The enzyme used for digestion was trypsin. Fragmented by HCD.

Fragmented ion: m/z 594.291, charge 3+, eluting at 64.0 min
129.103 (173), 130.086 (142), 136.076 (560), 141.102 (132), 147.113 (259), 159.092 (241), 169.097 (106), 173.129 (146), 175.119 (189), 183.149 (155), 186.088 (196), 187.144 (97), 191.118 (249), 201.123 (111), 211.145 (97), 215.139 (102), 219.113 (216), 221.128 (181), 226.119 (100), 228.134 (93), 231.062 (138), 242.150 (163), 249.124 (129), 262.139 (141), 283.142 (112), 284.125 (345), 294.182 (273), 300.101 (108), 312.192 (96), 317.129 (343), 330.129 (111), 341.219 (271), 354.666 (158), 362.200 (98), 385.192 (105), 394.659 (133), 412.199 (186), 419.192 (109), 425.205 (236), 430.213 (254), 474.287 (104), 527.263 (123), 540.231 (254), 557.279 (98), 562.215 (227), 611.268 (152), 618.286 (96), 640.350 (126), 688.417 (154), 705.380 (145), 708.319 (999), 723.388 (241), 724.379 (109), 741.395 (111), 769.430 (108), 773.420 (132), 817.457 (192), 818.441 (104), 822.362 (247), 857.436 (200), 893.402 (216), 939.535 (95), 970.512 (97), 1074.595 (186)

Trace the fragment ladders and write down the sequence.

The precursor at m/z 594.291, charge 3+, has a neutral mass of 1779.851 Da.

Starting from water plus a proton (19.018), the y series reads from the C-terminus:
y1 147.113: +128.095 = K
y2 262.139: +115.026 = D
y3 425.205: +163.066 = Y
y4 540.231: +115.026 = D
y5 611.268: +71.037 = A
y6 708.319: +97.051 = P
y7 822.362: +114.043 = N
y8 893.402: +71.040 = A
End of the y ladder to MH+: 887.46 = an unread stretch

From the N-terminus, the b series, with one proton (1.007) as its origin:
b2 186.088: +185.081 = a gap, perhaps A + N, or G + Q
b3 317.129: +131.041 = M
b4 430.213: +113.084 = L/I
b5 527.263: +97.050 = P
b6 640.350: +113.087 = L/I
b7 741.395: +101.045 = T

The complement of y 893.402 lies 147.07 from b 741.395: F

Combined: <gap 185.081>MLPLTFANPADYDK. These steps give only the mass of each gap. L is written for L/I.

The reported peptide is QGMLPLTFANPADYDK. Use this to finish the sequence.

185.081 = QG (calculated 185.080)
The whole peptide comes to 1779.850 Da, against 1779.851 measured.

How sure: secure, 99%
Fragment ions: 147.113: y1 +K; 262.139: y2 +D; 425.205: y3 +Y; 540.231: y4 +D; 611.268: y5 +A; 708.319: y6 +P; 354.666: y6^2; 822.362: y7 +N; 893.402: y8 +A; 186.088: b2 +QG; 317.129: b3 +M; 430.213: b4 +L; 527.263: b5 +P; 640.350: b6 +L; 741.395: b7 +T; 129.103: y1-18; 130.086: y1-17; 300.101: b3-17; 412.199: b4-18; 723.388: b7-18; 141.102: internal PA-28; 169.097: internal PA; 183.149: internal LP-28; 187.144: internal LT-28; 191.118: internal FA-28; 211.145: internal LP; 215.139: internal LT; 219.113: internal FA; 221.128: internal TF-28; 249.124: internal TF; 283.142: internal ANP; 284.125: internal PAD; 294.182: internal PLT-18; 312.192: internal PLT; 562.215: internal PADYD; 136.076: imm. Y